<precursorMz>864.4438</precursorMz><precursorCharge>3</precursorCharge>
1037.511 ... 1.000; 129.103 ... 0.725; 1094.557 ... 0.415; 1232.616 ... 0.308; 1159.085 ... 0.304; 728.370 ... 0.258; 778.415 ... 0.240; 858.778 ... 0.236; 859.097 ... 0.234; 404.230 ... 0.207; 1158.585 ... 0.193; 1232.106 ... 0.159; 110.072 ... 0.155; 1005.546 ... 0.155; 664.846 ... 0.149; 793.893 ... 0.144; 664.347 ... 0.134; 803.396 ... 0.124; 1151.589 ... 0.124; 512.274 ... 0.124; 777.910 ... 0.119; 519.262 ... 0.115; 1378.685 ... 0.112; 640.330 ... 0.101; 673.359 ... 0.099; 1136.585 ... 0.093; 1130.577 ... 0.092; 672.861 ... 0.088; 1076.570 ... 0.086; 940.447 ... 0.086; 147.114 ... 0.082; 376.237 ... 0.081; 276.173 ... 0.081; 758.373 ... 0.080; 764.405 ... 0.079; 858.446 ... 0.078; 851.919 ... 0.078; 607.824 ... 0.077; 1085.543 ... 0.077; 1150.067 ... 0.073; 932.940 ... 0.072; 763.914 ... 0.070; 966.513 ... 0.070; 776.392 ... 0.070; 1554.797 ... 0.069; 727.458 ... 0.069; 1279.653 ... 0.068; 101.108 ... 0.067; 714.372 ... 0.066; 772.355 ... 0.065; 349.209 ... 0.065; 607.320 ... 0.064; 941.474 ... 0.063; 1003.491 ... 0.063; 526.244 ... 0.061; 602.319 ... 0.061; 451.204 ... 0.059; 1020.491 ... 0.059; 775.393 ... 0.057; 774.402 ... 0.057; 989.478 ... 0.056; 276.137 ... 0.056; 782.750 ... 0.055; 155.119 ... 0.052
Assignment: KFGAPLLYDAHNQVPHYQYTTK (99%)
Molecular formula: C121H175N31O33
Theoretical neutral mass: 2590.2969 Da
Explained intensity: 81%
Bond coverage: 17 of 21
Protein match: Glycoside hydrolase superfamily (DEACI_0510, A0A8S0XAI4)
Residues: 305-326
Taxon: Acididesulfobacillus acetoxydans
Neutral mass: 2590.310 Da
Fragment assignments:
- y1, 147.114
- y3, 349.209
- y4, 512.274
- y5, 640.330
- y6, 803.396
- y7, 940.447
- y8, 1037.511
- y8++, 519.262
- y9, 1136.585
- y11, 1378.685
- y12++, 758.373
- y13++, 793.893
- y15++, 932.940
- y16++, 989.478
- y18++, 1094.557
- y20++, 1158.585
- y21++, 1232.106
- b2, 276.173
- b4, 404.230
- b7, 727.458
- b9, 1005.546
- b10, 1076.570
- b11++, 607.320
- b12++, 664.347
- b13++, 728.370
- b14, 1554.797
- b14++, 777.910
- y1-H2O, 129.103
- y8-NH3, 1020.491
- y18-H2O++, 1085.543
- y20-NH3++, 1150.067
- a1, 101.108
- a4, 376.237
- precursor-H2O+++, 858.446
- precursor-NH3+++, 858.778
- int FGA, 276.137
- int AHNQ, 451.204
- int PHYQ, 526.244
- int PLLYD, 602.319
- int PLLYDA, 673.359
- Imm-H, 110.072
- b11++ isotope, 607.824
- b12++ isotope, 664.846
- y20++ isotope, 1159.085
- y21++ isotope, 1232.616

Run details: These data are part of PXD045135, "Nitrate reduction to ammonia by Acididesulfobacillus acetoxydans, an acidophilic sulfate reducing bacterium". Species sampled: Acididesulfobacillus acetoxydans. Sample conditions: strain: DSM 29876; material: cells; medium: anoxic basal medium with glycerol and yeast extract; time: mid-exponential phase; treatment: nitrate as electron acceptor (20 mM nitrate). The protease used was trypsin. Instrument used: Orbitrap Exploris 480. Fragmentation used: HCD.